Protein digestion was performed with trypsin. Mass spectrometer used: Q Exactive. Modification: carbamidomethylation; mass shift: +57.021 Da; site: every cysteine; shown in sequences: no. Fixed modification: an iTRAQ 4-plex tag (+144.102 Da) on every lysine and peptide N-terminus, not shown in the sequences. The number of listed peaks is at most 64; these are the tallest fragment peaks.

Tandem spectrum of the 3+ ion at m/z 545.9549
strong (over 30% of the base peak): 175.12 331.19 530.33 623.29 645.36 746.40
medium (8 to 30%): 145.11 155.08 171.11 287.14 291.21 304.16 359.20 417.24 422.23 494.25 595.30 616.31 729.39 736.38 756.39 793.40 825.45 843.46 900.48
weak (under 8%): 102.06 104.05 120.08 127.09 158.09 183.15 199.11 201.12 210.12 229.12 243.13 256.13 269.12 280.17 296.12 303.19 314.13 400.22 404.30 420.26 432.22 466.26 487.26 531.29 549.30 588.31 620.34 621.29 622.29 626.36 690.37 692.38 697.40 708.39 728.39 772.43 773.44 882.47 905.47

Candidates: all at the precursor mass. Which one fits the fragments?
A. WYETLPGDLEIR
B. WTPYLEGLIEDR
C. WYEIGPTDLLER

(C)

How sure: 0.99
Matched peaks:
mz,ion
102.06,imm E
127.09,int. GP-CO
145.11,cleaved tag
155.08,int. GP
158.09,y1-NH3
171.11,int. IG
175.12,y1
199.11,int. PT
201.12,int. DL-CO
229.12,int. DL
243.13,int. EI
256.13,int. GPT
287.14,y2-NH3
296.12,int. PTD-H2O
303.19,a1
304.16,y2
314.13,int. PTD
331.19,b1
400.22,y3-NH3
417.24,y3
422.23,y7²⁺
466.26,a2
494.25,b2
530.33,y4
595.30,a3
623.29,b3
645.36,y5
728.39,y6-H2O
736.38,b4
746.40,y6
793.40,b5
825.45,y7-H2O
843.46,y7
882.47,y8-H2O
900.48,y8